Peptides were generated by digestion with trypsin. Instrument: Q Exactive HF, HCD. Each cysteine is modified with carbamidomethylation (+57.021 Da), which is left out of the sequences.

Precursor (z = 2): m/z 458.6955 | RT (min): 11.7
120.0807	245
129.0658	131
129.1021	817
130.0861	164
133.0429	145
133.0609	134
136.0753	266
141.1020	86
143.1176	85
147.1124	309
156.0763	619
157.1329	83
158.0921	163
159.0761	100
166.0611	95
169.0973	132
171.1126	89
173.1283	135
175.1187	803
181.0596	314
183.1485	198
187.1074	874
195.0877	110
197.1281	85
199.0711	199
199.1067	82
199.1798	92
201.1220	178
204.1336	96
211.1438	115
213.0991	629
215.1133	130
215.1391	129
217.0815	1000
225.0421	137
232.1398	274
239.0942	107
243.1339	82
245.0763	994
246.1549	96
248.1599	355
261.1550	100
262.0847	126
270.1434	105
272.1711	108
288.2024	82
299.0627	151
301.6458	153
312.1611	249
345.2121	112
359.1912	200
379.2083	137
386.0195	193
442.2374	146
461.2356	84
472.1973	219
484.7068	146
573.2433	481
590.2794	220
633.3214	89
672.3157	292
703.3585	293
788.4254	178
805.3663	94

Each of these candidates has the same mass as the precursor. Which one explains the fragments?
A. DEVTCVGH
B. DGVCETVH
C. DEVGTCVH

A (DEVTCVGH). b and y ion matches: 7 for A, 1 for B and 4 for C.

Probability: 0.99
Fragment matches: y(1) = 156.0763, y(2) = 213.0991, y(3) = 312.1611, y(4) = 472.1973, y(5) = 573.2433, y(6) = 672.3157, b(2) = 245.0763, y(2)-H2O = 195.0877, a(2) = 217.0815, immonium C(cam) = 133.0429